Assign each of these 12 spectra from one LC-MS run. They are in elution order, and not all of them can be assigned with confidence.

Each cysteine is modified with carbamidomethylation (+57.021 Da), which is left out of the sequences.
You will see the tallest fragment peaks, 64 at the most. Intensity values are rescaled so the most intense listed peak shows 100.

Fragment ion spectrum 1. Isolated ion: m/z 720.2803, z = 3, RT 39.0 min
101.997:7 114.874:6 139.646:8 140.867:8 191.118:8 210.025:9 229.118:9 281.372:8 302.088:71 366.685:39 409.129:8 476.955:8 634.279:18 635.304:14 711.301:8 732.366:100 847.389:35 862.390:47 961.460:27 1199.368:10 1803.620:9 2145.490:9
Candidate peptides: none found
Observed mass: 2157.819 Da

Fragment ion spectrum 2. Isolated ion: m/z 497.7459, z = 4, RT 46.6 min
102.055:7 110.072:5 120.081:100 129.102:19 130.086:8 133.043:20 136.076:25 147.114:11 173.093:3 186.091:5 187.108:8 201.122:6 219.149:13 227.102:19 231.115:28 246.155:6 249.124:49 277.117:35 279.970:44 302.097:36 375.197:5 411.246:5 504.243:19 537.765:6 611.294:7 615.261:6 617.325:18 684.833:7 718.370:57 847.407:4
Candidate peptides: not identified
Observed mass: 1986.954 Da

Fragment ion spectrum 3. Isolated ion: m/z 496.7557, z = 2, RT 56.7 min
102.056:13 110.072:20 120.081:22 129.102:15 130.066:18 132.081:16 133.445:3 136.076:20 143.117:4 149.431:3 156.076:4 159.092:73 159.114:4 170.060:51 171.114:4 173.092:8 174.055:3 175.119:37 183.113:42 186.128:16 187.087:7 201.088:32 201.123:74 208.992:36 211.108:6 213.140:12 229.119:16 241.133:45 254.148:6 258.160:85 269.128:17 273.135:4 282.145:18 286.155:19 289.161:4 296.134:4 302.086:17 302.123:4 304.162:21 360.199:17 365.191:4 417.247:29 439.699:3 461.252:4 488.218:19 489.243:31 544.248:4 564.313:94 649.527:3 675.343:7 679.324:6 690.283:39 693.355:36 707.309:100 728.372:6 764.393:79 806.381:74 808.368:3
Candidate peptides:
  EVAEFIER, probability 95%
Theoretical neutral mass: 991.4975 Da | Precursor mass error: -0.6 ppm | Observed mass: 991.497 Da
Ion assignments:
102.056 13 a1
110.072 20 unknown
120.081 22 imm. F
129.102 15 unknown
130.066 18 unknown
132.081 16 unknown
133.445 3 unknown
136.076 20 unknown
143.117 4 unknown
149.431 3 unknown
156.076 4 unknown
159.092 73 unknown
159.114 4 unknown
170.060 51 unknown
171.114 4 unknown
173.092 8 unknown
174.055 3 unknown
175.119 37 y1
183.113 42 unknown
186.128 16 unknown
187.087 7 unknown
201.088 32 unknown
201.123 74 a2
208.992 36 unknown
211.108 6 b2-H2O
213.140 12 unknown
229.119 16 b2
241.133 45 unknown
254.148 6 unknown
258.160 85 unknown
269.128 17 unknown
273.135 4 unknown
282.145 18 b3-H2O
286.155 19 y2-H2O
289.161 4 unknown
296.134 4 unknown
302.086 17 unknown
302.123 4 unknown
304.162 21 y2
360.199 17 unknown
365.191 4 unknown
417.247 29 y3
439.699 3 unknown
461.252 4 unknown
488.218 19 unknown
489.243 31 unknown
544.248 4 unknown
564.313 94 y4
649.527 3 unknown
675.343 7 y5-H2O
679.324 6 unknown
690.283 39 unknown
693.355 36 y5
707.309 100 unknown
728.372 6 unknown
764.393 79 y6
806.381 74 unknown
808.368 3 unknown

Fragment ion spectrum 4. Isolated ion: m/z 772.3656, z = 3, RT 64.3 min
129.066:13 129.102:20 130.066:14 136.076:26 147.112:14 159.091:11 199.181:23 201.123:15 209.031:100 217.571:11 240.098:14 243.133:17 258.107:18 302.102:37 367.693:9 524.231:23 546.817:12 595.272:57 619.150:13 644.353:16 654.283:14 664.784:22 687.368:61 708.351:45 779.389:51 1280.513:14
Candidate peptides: no confident match
Observed mass: 2314.075 Da

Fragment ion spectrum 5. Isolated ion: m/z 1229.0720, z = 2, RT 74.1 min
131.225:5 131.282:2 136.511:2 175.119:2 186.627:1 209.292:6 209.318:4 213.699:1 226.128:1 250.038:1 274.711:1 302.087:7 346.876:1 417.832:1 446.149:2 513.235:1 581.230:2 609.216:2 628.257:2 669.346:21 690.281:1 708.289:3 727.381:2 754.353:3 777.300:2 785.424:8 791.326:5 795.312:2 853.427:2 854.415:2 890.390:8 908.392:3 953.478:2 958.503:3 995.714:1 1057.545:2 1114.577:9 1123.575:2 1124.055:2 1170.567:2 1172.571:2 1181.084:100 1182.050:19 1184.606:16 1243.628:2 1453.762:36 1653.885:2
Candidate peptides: no reliable match
Observed mass: 2456.129 Da

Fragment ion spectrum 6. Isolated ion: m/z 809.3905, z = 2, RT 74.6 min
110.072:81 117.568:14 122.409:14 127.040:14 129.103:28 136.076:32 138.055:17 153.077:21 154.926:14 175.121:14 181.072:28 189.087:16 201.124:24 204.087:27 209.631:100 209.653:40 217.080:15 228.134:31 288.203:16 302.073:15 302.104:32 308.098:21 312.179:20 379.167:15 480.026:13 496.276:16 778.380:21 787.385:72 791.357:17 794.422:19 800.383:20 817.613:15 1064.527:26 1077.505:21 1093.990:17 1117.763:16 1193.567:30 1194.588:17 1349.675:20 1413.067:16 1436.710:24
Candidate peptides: none found
Observed mass: 1616.766 Da

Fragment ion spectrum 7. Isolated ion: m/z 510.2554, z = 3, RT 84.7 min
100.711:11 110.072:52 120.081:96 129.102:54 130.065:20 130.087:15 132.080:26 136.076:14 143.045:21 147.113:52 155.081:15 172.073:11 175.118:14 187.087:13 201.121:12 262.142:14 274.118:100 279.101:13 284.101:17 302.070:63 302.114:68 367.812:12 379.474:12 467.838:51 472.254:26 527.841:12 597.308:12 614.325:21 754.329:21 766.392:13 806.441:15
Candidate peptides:
  DWNGLHNGLLFDK, probability 85%
Theoretical neutral mass: 1527.7470 Da | Precursor mass error: -1.7 ppm | Observed mass: 1527.744 Da
Ion assignments:
100.711 11 unknown
110.072 52 imm. H
120.081 96 imm. F
129.102 54 y1-H2O
130.065 20 unknown
130.087 15 y1-NH3
132.080 26 unknown
136.076 14 unknown
143.045 21 unknown
147.113 52 y1
155.081 15 unknown
172.073 11 internal NG
175.118 14 unknown
187.087 13 unknown
201.121 12 unknown
262.142 14 y2
274.118 100 a2
279.101 13 unknown
284.101 17 b2-H2O
302.070 63 unknown
302.114 68 b2
367.812 12 unknown
379.474 12 unknown
467.838 51 unknown
472.254 26 y8^2
527.841 12 unknown
597.308 12 unknown
614.325 21 y11^2
754.329 21 unknown
766.392 13 unknown
806.441 15 y7

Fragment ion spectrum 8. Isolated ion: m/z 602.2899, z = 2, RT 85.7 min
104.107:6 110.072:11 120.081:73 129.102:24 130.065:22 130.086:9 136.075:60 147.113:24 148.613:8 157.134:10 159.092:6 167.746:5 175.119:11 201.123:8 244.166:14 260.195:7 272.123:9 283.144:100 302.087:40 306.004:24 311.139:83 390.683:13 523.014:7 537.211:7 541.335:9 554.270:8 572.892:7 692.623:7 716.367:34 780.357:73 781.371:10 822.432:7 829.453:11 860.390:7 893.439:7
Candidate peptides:
  FYLPEM[Oxidation]YPK, probability 80%
Observed mass: 1202.565 Da
Ion assignments:
104.107 6 unknown
110.072 11 unknown
120.081 73 imm. F
129.102 24 y1-H2O
130.065 22 unknown
130.086 9 y1-NH3
136.075 60 imm. Y
147.113 24 y1
148.613 8 unknown
157.134 10 unknown
159.092 6 unknown
167.746 5 unknown
175.119 11 unknown
201.123 8 unknown
244.166 14 y2
260.195 7 unknown
272.123 9 unknown
283.144 100 a2
302.087 40 unknown
306.004 24 unknown
311.139 83 b2
390.683 13 y6^2
523.014 7 unknown
537.211 7 unknown
541.335 9 unknown
554.270 8 y4
572.892 7 unknown
692.623 7 unknown
716.367 34 unknown
780.357 73 y6
781.371 10 unknown
822.432 7 unknown
829.453 11 unknown
860.390 7 unknown
893.439 7 y7

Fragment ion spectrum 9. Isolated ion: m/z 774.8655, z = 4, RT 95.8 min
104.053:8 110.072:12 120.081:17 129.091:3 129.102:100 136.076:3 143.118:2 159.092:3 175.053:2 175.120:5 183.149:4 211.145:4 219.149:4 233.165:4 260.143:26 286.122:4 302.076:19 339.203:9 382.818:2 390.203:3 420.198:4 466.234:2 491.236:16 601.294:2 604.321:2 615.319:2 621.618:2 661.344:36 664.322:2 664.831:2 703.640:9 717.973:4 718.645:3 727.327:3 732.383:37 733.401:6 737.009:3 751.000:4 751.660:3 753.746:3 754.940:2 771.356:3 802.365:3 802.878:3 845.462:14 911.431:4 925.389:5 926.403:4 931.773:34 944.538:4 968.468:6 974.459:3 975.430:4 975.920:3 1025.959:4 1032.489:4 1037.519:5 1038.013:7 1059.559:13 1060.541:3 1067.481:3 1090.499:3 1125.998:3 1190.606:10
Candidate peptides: no confident match
Observed mass: 3095.433 Da

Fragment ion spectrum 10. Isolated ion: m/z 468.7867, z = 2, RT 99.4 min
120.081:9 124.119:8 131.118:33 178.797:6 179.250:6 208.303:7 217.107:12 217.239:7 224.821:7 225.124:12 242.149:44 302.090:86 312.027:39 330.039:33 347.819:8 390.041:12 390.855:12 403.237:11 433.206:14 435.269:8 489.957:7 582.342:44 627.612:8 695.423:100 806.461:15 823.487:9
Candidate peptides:
  IQIFLFR, probability 85%
Theoretical neutral mass: 935.5593 Da | Precursor mass error: -0.5 ppm | Observed mass: 935.559 Da
Ion assignments:
120.081 9 imm. F
124.119 8 unknown
131.118 33 unknown
178.797 6 unknown
179.250 6 unknown
208.303 7 unknown
217.107 12 unknown
217.239 7 unknown
224.821 7 unknown
225.124 12 b2-NH3
242.149 44 b2
302.090 86 unknown
312.027 39 unknown
330.039 33 unknown
347.819 8 unknown
390.041 12 unknown
390.855 12 unknown
403.237 11 unknown
433.206 14 unknown
435.269 8 y3
489.957 7 unknown
582.342 44 y4
627.612 8 unknown
695.423 100 y5
806.461 15 y6-NH3
823.487 9 y6

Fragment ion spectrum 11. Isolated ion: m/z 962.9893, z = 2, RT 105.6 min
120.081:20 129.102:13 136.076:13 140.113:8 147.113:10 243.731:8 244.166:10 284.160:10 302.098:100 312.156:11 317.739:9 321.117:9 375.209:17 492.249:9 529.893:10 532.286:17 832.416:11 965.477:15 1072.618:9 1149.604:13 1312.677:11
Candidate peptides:
  TSLPDVYAIGDVATFPMK, probability 90%
Theoretical neutral mass: 1923.9652 Da | Precursor mass error: -0.6 ppm | Observed mass: 1923.964 Da
Ion assignments:
120.081 20 imm. F
129.102 13 y1-H2O
136.076 13 imm. Y
140.113 8 unknown
147.113 10 y1
243.731 8 unknown
244.166 10 unknown
284.160 10 b3-H2O
302.098 100 unknown
312.156 11 internal PDV
317.739 9 unknown
321.117 9 unknown
375.209 17 y3
492.249 9 unknown
529.893 10 unknown
532.286 17 unknown
832.416 11 unknown
965.477 15 y9
1072.618 9 unknown
1149.604 13 y11
1312.677 11 y12

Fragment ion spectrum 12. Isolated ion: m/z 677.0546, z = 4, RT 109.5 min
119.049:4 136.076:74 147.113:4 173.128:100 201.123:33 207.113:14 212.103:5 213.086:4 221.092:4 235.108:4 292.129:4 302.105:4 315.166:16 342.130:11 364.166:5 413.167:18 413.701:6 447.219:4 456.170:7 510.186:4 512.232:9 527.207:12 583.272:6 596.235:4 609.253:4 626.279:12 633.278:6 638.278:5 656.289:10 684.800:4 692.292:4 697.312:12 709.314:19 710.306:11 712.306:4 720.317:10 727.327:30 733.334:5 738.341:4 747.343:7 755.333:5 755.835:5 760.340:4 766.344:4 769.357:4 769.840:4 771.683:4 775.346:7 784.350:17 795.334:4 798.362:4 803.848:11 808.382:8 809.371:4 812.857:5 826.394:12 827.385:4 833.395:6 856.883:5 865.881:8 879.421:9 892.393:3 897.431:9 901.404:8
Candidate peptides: no reliable match
Observed mass: 2704.189 Da

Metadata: The sample comes from Arabidopsis thaliana. Recorded for this sample: strain: Columbia-0; genotype: wild type. The enzyme used for digestion was trypsin. These are HCD spectra acquired on Q Exactive HF.